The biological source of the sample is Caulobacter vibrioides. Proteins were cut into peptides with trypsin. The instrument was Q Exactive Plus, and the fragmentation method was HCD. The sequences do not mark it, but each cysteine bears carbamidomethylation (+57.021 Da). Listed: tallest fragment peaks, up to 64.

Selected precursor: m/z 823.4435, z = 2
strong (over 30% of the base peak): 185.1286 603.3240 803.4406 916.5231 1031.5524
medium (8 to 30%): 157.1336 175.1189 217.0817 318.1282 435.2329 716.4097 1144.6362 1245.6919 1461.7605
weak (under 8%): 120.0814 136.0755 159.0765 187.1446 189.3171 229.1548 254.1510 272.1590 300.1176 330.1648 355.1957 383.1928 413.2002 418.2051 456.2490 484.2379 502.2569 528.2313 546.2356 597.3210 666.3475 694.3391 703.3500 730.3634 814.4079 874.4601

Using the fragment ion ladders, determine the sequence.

At charge 2+, a precursor m/z of 823.4435 gives a neutral mass of 1644.872 Da.

y series (read from the C-terminus; start 19.018, water plus a proton):
y1 175.1189: +156.1011 = R
y3 435.2329: +260.1140 = a gap (could be L/I + M(+15.99), or P + Y, in either order)
y5 603.3240: +168.0911 = a gap (could be A + P, in either order)
y6 716.4097: +113.0857 = L/I
y7 803.4406: +87.0309 = S
y8 916.5231: +113.0825 = L/I
y9 1031.5524: +115.0293 = D
y10 1144.6362: +113.0838 = L/I
y11 1245.6919: +101.0557 = T
y13 1461.7605: +216.0686 = a gap (could be D + T, or E + S, in either order)
Last y ion to MH+: 184.12 = a gap (could be A + L/I, in either order)

b ladder as read from the N-terminus, with a proton (1.007) as the base:
b2 185.1286: +184.1213 = a gap (could be A + L/I, in either order)
b3 272.1590: +87.0304 = S
b5 502.2569: +230.0979 = a gap (could be E + T, or M + V, in either order)
b7 730.3634: +228.1065 = a gap (could be D + L/I, or E + V, or M + P, in either order)

Across the two ladders, b 272.1590 to the complement of y 1245.6919: 129.04 = E

So far the sequence reads <184.1213>SETLDLSL<168.0911><260.1140>R, with masses in place of the unread parts. Read L as L or I.

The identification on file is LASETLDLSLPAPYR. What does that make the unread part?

184.1213 = LA (calculated 184.121)
168.0911 = PA (calculated 168.090)
260.1140 = PY (calculated 260.116)
Its calculated mass is 1644.872 Da, and the precursor gives 1644.872.

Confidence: almost certain
Peak labels:
Y immonium: 136.0755
a2: 157.1336
int AS: 159.0765
y1: 175.1189
b2: 185.1286
int SE: 217.0817
b3-H2O: 254.1510
b3: 272.1590
int SET-H2O: 300.1176
int SET: 318.1282
int TLD: 330.1648
b4-H2O: 383.1928
y3-NH3: 418.2051
y3: 435.2329
b5-H2O: 484.2379
b5: 502.2569
b6-H2O: 597.3210
y5: 603.3240
y6: 716.4097
b7: 730.3634
y7: 803.4406
y8: 916.5231
y9: 1031.5524
y10: 1144.6362
y11: 1245.6919
y13: 1461.7605